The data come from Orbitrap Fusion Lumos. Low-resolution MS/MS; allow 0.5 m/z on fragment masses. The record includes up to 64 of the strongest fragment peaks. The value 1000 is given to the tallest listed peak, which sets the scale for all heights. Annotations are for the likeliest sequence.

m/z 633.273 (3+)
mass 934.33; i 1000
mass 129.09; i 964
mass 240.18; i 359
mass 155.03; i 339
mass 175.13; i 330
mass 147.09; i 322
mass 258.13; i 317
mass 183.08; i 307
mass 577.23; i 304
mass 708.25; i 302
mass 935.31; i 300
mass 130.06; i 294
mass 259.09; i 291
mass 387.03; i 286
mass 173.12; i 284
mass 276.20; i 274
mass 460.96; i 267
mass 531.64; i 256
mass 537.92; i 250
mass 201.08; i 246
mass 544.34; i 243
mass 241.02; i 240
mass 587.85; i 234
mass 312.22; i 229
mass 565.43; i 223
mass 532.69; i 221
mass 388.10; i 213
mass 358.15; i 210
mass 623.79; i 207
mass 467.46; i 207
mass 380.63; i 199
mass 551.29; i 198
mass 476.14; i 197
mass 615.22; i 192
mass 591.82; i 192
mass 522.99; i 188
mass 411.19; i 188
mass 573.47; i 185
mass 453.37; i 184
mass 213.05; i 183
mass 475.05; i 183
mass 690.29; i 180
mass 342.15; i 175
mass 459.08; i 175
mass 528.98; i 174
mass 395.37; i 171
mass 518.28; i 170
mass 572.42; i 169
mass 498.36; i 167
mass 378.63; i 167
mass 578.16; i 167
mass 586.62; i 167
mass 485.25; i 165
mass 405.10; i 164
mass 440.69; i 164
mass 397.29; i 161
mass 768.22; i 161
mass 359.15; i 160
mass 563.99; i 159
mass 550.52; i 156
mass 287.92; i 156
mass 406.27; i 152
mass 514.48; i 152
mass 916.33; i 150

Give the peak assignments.
147.09: y(1) +K
276.20: y(2) +E
405.10: y(3) +E
476.14: y(4) +A
577.23: y(5) +T
708.25: y(6) +M
934.33: y(8) +PE
201.08: b(2) +EA
129.09: y(1)-H2O
258.13: y(2)-H2O
690.29: y(6)-H2O
183.08: b(2)-H2O
173.12: a(2)
531.64: y(9)²⁺ or b(9)²⁺
935.31: y(8)+i

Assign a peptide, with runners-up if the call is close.
  EAEEM[+15.9949]TEKPEMTAEEK, probability 99%